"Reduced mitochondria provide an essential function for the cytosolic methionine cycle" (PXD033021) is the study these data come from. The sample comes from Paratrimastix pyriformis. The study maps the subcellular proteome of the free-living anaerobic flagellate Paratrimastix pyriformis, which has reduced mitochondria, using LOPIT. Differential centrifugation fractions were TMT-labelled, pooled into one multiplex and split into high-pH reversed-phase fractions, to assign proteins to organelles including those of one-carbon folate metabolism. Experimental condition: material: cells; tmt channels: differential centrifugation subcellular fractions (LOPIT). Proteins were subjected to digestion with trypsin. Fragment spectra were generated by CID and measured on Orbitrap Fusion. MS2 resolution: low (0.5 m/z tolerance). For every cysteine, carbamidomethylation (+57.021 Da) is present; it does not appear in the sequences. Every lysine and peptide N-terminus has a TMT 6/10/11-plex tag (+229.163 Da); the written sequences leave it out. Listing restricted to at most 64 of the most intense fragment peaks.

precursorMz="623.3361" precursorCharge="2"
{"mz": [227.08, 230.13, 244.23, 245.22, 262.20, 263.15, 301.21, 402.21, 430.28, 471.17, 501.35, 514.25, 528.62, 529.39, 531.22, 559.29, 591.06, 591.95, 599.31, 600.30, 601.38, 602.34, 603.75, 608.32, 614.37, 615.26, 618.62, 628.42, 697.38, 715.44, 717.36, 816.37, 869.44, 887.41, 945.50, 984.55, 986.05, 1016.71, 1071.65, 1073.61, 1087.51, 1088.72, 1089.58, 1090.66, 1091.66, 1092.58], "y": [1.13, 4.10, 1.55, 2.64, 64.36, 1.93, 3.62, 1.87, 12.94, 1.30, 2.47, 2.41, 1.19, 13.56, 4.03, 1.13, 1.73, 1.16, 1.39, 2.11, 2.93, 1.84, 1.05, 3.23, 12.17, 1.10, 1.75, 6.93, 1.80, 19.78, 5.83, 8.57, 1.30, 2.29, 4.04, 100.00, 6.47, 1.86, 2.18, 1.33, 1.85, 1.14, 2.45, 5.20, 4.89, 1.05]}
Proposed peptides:
#1 AEVVSPGDSR [0.99]
Calculated monoisotopic mass: 1244.6564 Da
Cleavages seen: 7 of 9
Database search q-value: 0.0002
Protein match: 3'-5' exoribonuclease (PAPYR_3936, A0ABQ8UKZ3)
Location: 134-143
Precursor neutral mass: 1244.658 Da
Residues the ladder does not order: P6-D8
Peak labels:
- y2, 262.20
- y5, 531.22
- y7, 717.36
- y8, 816.37
- y9, 945.50
- b1, 301.21
- b2, 430.28
- b3, 529.39
- b4, 628.42
- b5, 715.44
- b8, 984.55
- b9, 1071.65
- y2-NH3, 245.22
- y5-NH3, 514.25
- y6-H2O, 600.30
- y6-NH3, 601.38
- a3, 501.35
- prec-H2O^2, 614.37